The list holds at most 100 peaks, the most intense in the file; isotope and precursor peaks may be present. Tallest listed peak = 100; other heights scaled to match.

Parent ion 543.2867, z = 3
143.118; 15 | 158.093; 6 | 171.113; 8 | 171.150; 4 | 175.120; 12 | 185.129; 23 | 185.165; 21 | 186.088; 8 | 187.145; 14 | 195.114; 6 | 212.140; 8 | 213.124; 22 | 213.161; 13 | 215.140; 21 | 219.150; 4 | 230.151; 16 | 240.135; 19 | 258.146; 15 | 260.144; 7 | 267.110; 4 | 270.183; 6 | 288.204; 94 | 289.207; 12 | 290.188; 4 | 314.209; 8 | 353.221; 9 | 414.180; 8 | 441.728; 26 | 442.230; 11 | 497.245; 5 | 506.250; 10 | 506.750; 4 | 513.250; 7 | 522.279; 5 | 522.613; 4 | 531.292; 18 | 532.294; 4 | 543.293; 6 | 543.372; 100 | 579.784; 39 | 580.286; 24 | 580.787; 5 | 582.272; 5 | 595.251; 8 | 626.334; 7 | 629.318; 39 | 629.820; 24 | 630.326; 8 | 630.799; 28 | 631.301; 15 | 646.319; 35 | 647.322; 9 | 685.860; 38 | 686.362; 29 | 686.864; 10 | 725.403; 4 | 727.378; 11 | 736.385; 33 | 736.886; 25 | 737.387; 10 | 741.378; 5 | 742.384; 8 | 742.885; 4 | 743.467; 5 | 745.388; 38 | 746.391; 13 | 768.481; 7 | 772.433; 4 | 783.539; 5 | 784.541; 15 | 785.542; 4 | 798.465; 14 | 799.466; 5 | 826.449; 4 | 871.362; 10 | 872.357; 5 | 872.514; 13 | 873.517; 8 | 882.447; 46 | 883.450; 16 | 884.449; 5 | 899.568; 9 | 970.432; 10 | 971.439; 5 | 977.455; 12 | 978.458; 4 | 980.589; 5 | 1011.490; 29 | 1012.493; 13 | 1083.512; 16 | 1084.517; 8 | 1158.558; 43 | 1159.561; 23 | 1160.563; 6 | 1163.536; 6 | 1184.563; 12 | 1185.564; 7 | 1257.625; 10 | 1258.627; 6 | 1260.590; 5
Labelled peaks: 175.120 y1, 288.204 y2, 531.292 y4, 646.319 y5, 745.388 y6, 882.447 y7, 441.728 y7++, 1011.490 y8, 506.250 y8++, 1158.558 y9, 579.784 y9++, 1257.625 y10, 629.318 y10++, 685.860 y11++, 736.385 y12++, 258.146 b2, 727.378 b12++, 158.093 y1-NH3, 497.245 y8-H2O++, 240.135 b2-H2O, 353.221 b3-H2O, 230.151 a2, 543.293 parent+++, 185.165 LV-CO internal, 187.145 TL-CO internal, 213.161 LV internal, 215.140 TL internal, 267.110 EH internal, 314.209 TLV internal, 414.180 FEH internal, 513.250 VFEH internal, 289.207 y2 isotope, 442.230 y7++ isotope, 506.750 y8++ isotope, 532.294 y4 isotope, 580.286 y9++ isotope, 580.787 y9++ 2nd isotope, 629.820 y10++ isotope, 630.326 y10++ 2nd isotope, 647.322 y5 isotope, 686.362 y11++ isotope, 686.864 y11++ 2nd isotope, 736.886 y12++ isotope, 737.387 y12++ 2nd isotope, 746.391 y6 isotope, 883.450 y7 isotope, 884.449 y7 2nd isotope, 1012.493 y8 isotope, 1159.561 y9 isotope, 1160.563 y9 2nd isotope, 1258.627 y10 isotope
Match: (+57.02)-VTLVFEHVDQDLR
Conf.: 85%
Other possibilities: other (confidence 15%)
Molecular formula: C72H114N20O23 | Mass error: +1.0 ppm | Explained intensity: 65% | Bond coverage: 11 of 12

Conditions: Sample origin: Homo sapiens. For digestion, trypsin was used. Acquisition: HCD on Orbitrap Fusion Lumos.